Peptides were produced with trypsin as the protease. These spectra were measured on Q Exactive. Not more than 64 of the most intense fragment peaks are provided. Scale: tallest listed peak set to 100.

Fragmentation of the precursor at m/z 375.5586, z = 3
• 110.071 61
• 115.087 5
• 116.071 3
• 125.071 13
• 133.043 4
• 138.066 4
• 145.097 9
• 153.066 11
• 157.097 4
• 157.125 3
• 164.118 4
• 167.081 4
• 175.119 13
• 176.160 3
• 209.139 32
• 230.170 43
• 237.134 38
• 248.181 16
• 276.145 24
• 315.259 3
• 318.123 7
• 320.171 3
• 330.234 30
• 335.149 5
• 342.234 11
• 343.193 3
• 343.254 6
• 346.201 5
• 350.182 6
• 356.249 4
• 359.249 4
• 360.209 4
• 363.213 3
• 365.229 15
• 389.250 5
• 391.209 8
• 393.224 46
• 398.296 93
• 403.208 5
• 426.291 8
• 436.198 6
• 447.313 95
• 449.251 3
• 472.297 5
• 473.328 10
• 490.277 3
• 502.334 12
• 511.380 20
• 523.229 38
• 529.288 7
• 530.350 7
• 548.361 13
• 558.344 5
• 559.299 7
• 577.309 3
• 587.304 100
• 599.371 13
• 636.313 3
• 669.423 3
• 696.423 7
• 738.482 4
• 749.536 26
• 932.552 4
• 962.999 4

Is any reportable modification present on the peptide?
Yes; a TMT 6/10/11-plex tag on K9.

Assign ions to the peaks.
447.313 [y2] | 548.361 [y3] | 157.097 [b2] | 393.224 [b4] | 490.277 [b5] | 577.309 [b6] | 359.249 [y1-NH3] | 530.350 [y3-H2O] | 276.145 [b3-H2O] | 559.299 [b6-H2O] | 365.229 [a4] | 110.071 [immonium H] | 230.170 [cleaved tag]

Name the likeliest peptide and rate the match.
GVHVPSTAK(tmt) 98%

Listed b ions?
b2, b4, b5 and b6.

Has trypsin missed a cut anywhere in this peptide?
Missed cleavages: none.

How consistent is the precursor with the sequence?
The m/z should be 375.5590 in theory, so the error is -1.1 ppm.